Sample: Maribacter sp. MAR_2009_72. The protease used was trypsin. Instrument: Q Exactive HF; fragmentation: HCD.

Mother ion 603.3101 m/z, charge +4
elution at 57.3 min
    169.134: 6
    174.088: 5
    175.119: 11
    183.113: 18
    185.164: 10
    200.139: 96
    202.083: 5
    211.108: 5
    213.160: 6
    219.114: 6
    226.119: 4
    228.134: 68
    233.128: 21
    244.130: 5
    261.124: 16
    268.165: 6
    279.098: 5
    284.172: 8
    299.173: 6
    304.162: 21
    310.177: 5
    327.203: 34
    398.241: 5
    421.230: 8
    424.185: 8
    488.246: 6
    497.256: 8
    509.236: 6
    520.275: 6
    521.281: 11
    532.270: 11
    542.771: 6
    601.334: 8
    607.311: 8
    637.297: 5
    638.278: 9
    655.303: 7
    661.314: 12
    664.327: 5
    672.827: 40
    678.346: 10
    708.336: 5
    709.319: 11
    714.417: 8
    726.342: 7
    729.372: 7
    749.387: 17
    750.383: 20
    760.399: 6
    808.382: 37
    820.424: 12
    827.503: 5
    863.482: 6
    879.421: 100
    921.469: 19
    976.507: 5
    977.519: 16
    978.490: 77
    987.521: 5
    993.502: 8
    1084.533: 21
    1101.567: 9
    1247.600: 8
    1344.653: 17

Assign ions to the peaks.
284.17  y2+ +HK
421.23  y3+ +H
607.31  y4+ +W
304.16  y4++
678.35  y5+ +A
749.39  y6+ +A
820.42  y7+ +A
921.47  y8+ +T
1084.53  y9+ +Y
542.77  y9++
1247.60  y10+ +Y
1344.65  y11+ +P
672.83  y11++
729.37  y12++ +L
978.49  y17++
202.08  b2+ +NS
655.30  b7+
726.34  b8+ +A
661.31  y5-NH3+
509.24  b6-NH3+
637.30  b7-H2O+
638.28  b7-NH3+
708.34  b8-H2O+
709.32  b8-NH3+
174.09  a2+
226.12  internal TAA-H2O
244.13  internal TAA
268.17  internal PVA
299.17  internal AIN
424.19  internal PYY

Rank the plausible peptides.
NSGPVAEAINLPYYTAAAWHHK (strong)

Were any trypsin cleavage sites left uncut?
Zero.

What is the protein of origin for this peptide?
Carboxypeptidase C (Cathepsin A) (SAMN05192545_1597, A0ABY0UEH8, Maribacter dokdonensis), residues 231 to 252; the same sequence is also encoded elsewhere (other genes: 1).

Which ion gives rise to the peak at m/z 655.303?
The peak at m/z 655.303 is b7+: the first 7 residues (NSGPVAE), charge 1+.

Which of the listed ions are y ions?
y2, y3, y4, y5, y6, y7, y8, y9, y10, y11, y12 and y17.